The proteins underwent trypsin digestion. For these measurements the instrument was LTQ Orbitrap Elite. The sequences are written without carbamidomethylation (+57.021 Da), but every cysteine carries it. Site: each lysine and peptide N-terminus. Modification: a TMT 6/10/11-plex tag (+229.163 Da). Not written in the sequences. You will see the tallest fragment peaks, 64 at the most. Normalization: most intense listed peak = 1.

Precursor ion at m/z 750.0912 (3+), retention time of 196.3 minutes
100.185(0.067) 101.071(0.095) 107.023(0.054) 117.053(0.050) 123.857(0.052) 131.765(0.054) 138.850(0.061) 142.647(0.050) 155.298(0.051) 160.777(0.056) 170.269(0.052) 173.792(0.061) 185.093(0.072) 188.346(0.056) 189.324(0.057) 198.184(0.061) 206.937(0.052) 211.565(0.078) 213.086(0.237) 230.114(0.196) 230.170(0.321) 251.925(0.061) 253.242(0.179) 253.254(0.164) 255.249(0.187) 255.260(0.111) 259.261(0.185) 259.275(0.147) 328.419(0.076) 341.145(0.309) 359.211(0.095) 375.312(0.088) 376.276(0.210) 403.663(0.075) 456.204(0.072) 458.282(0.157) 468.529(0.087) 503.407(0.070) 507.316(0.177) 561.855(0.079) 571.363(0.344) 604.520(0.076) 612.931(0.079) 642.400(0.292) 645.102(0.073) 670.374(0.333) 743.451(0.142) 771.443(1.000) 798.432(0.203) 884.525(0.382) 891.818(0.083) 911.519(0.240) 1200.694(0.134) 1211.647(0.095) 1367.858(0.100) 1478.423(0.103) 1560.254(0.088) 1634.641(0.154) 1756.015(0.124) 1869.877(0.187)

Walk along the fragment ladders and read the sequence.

Neutral precursor mass: 2247.252 Da, from m/z 750.0912 at charge 3+.

Beginning at water plus a proton (19.018), read the y ions from the C-terminus:
y1 376.276: +357.258 = K(+229.16)
y2 507.316: +131.040 = M
y3 670.374: +163.058 = Y
y4 798.432: +128.058 = Q
y5 911.519: +113.087 = L/I
Gap from the last y ion to MH+: 1336.74 = an unassigned stretch

For the b series, read from the N-terminus and start from a proton (1.007):
b1 359.211: +358.204 = E with the terminal +229.16
b2 458.282: +99.071 = V
b3 571.363: +113.081 = L/I
b4 642.400: +71.037 = A
b5 771.443: +129.043 = E
b6 884.525: +113.082 = L/I

Joining the ladders at b 884.525 and y 911.519: 453.22 = an unassigned stretch

The steps fix EVLAEL<gap 453.22>LQYMK, where a mass stands for residues that they leave open. L = Leu or Ile.

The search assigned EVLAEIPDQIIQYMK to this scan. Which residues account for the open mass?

PDQI weighs 453.222, for the gap of 453.22.
The peptide's calculated mass is 2247.259 Da.

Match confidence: confident
Peaks accounted for:
101.071	imm Q
230.170	intact tag
341.145	PDQ internal
359.211	b1
376.276	y1
458.282	b2
507.316	y2
571.363	b3
642.400	b4
670.374	y3
743.451	a5
771.443	b5
798.432	y4
884.525	b6
911.519	y5